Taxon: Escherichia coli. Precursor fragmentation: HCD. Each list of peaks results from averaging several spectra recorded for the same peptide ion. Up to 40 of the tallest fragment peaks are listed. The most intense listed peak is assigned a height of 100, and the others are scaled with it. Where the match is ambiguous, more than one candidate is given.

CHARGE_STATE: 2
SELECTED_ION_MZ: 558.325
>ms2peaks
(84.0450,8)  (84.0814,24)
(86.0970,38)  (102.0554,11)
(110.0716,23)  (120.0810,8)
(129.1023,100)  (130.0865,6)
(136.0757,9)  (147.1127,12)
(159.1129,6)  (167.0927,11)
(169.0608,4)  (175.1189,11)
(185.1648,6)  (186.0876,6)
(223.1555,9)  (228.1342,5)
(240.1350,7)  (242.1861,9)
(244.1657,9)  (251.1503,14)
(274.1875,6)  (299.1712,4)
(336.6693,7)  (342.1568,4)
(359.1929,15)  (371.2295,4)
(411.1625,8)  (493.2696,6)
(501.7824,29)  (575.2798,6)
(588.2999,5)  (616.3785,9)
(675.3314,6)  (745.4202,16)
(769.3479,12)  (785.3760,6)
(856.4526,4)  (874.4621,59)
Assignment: IKEETVQLR (prob. 0.99)
Mods: none | Explained intensity: 42% | Protein's organism: Escherichia coli | Order not shown by the fragments: T5-L8
Interpreted peaks:
  84.0450 imm(E-H2O)
  84.0814 imm(K-NH3)
  86.0970 imm(L/I)
  102.0554 imm(E)
  175.1189 y1
  242.1861 b2
  371.2295 b3
  493.2696 y8-NH3 2+
  501.7824 y8 2+
  616.3785 y5
  745.4202 y6
  856.4526 y7-H2O
  874.4621 y7